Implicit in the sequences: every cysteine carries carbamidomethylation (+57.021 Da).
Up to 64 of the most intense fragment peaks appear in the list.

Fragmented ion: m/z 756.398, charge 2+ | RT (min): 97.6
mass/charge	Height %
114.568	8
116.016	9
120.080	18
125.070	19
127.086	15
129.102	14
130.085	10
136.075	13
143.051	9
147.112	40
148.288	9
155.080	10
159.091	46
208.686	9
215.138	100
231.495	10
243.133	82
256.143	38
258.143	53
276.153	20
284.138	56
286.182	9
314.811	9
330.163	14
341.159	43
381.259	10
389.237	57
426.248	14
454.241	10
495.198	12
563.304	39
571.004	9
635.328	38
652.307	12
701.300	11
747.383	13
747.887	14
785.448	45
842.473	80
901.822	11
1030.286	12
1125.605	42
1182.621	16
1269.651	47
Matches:
1) IESGPWGPWIIEK [very high, 99%]
Mods: none
Elemental formula: C73H106N16O19
Share of listed intensity explained: 83%
Bond coverage: 8 of 12
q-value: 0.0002
Observed mass: 1510.781 Da
Residues the ladder does not order: I1-E2, P5-W6, P8-I10
Marked peaks:
m/z 147.112: y1+
m/z 276.153: y2+
m/z 389.237: y3+
m/z 785.448: y6+
m/z 842.473: y7+
m/z 1125.605: y9+
m/z 563.304: y9++
m/z 1182.621: y10+
m/z 1269.651: y11+
m/z 635.328: y11++
m/z 243.133: b2+
m/z 330.163: b3+
m/z 129.102: y1-H2O+
m/z 130.085: y1-NH3+
m/z 258.143: y2-H2O+
m/z 652.307: b6-H2O+
m/z 215.138: a2+
m/z 747.383: precursor-H2O++
m/z 747.887: precursor-NH3++
m/z 127.086: int GP-CO
m/z 155.080: int GP
m/z 256.143: int PW-CO
m/z 284.138: int PW
m/z 341.159: int GPW
m/z 454.241: int GPWI
m/z 159.091: imm. W

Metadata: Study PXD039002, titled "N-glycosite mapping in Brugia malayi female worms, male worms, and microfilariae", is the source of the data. Source organism: Brugia malayi. Recorded for this sample: material: whole worms; time: adult female; treatment: PNGase F deglycosylation in 18O water; extract: total tryptic peptides (no enrichment). Digestion: trypsin. Instrument: Q Exactive (fragmentation by HCD).